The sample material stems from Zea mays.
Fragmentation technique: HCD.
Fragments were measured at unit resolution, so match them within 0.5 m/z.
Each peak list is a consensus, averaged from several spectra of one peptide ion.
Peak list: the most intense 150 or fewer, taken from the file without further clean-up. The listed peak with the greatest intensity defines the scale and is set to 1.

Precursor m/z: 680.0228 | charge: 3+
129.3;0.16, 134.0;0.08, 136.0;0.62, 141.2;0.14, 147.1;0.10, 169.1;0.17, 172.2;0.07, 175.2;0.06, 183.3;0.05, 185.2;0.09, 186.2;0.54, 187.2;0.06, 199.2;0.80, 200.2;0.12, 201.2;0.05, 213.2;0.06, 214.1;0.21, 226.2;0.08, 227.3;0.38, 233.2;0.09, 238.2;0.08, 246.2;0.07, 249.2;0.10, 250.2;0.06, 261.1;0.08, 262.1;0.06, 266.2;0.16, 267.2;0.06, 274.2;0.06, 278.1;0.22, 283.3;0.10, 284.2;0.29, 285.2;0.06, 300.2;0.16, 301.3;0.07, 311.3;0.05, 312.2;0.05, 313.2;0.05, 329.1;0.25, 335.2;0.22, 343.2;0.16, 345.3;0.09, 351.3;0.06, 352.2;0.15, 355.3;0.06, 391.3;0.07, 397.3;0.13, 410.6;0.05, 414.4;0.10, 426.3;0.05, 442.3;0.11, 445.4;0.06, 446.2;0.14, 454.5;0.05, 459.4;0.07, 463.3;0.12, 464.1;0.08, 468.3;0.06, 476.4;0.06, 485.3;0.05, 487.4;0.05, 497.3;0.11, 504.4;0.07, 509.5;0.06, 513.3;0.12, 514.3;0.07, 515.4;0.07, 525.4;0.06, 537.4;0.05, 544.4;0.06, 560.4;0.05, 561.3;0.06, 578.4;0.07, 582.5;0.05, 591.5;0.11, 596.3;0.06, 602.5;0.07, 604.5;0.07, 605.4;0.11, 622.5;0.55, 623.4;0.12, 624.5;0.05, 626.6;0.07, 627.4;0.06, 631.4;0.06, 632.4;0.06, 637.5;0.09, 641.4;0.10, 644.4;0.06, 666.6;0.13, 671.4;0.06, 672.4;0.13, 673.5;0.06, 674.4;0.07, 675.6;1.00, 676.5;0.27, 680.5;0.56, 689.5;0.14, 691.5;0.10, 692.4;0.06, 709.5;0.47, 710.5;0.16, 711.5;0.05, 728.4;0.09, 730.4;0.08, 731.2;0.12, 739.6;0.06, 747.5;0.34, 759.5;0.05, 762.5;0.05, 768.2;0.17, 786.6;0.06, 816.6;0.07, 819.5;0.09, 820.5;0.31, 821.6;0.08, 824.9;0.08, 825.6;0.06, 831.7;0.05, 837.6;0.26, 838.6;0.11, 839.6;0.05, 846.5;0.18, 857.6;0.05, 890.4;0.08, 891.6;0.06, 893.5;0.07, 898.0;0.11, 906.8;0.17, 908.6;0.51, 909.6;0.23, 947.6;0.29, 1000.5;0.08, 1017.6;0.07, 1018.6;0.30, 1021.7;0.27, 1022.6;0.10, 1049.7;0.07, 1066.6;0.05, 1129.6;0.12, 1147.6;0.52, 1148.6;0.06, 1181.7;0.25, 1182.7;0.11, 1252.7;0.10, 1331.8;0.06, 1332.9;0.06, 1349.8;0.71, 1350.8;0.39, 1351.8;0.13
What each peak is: y1 +K at 147.1; y2 +H at 284.2; y3 +L at 397.3; y4 +Q at 525.4; y5 +P at 622.5; y6 +S at 709.5; y7 +Q at 837.6; y8 +A at 908.6; y9 +L at 1021.7; y10 +C[+57.0215] at 1181.7; y10^2+ at 591.5; y11 +A at 1252.7; y12 +P at 1349.8; y12^2+ at 675.6; y13^2+ +Q at 739.6; y14^2+ +G at 768.2; y15^2+ +N at 824.9; y16^2+ +Y at 906.8; b2 +LL at 227.3; b4 +YN at 504.4; b5 +G at 561.3; b6 +Q at 689.5; b7 +P at 786.6; b8 +A at 857.6; b9 +C[+57.0215] at 1017.6; y2-H2O at 266.2; y5-H2O at 604.5; y6-H2O at 691.5; y7-H2O at 819.5; y7-NH3 at 820.5; y12-H2O^2+ at 666.6; b6-H2O at 671.4; b6-NH3 at 672.4; a2 at 199.2; Imm-Y at 136.0; y5 isotope at 623.4; b6-NH3 isotope at 673.5; y6 isotope at 710.5; y7 isotope at 838.6; y8 isotope at 909.6; y9 isotope at 1022.6; y10 isotope at 1182.7; y12 isotope at 1350.8
Sequence: LLYNGQPAC[+57.0215]LAQSPQLHK
ID confidence: secure, 99%
Modified residues: carbamidomethylation on C9
Formula: C90H144N26O26S
Calculated monoisotopic mass: 2037.0466 Da
Explained intensity: 47%
Bond coverage: 16 of 17
Order not fixed by the main ion series: none